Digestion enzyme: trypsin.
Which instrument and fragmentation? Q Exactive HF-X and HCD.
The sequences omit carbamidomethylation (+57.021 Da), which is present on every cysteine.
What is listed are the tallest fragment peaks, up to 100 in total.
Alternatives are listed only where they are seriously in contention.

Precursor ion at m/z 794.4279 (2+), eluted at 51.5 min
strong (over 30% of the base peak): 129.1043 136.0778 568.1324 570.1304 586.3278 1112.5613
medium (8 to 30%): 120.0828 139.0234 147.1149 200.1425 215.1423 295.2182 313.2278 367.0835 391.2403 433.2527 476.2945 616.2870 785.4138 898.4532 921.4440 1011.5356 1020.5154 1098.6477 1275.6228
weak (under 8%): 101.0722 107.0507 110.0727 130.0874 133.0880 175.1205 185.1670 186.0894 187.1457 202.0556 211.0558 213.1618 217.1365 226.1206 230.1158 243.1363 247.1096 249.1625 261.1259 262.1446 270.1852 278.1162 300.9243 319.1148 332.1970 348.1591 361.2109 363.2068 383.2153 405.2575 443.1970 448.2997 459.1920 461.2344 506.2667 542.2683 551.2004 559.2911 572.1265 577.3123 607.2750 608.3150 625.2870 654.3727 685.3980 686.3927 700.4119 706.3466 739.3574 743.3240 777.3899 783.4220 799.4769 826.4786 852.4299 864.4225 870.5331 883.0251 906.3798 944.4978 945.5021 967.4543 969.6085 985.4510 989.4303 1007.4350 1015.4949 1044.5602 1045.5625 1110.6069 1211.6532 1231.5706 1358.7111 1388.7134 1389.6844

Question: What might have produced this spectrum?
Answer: AKIYPYLMFENAK [secure, 99%]

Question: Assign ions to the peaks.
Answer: [(147.1149, "y1"), (332.1970, "y3"), (608.3150, "y5"), (739.3574, "y6"), (852.4299, "y7"), (1015.4949, "y8"), (1112.5613, "y9"), (1275.6228, "y10"), (1388.7134, "y11"), (200.1425, "b2"), (313.2278, "b3"), (476.2945, "b4"), (129.1043, "y1-H2O"), (130.0874, "y1-NH3"), (295.2182, "b3-H2O"), (448.2997, "a4"), (785.4138, "parent-H2O++"), (405.2575, "internal KIY"), (120.0828, "imm F"), (136.0778, "imm Y")]
Probably mixed in: ELPKGDDETYTIVGSAEADPFK (3+, m/z 794.73): b2 243.1363, y3 391.2403, y4 506.2667, y6 706.3466, y7 777.3899, y8 864.4225, y9 921.4440, y10 1020.5154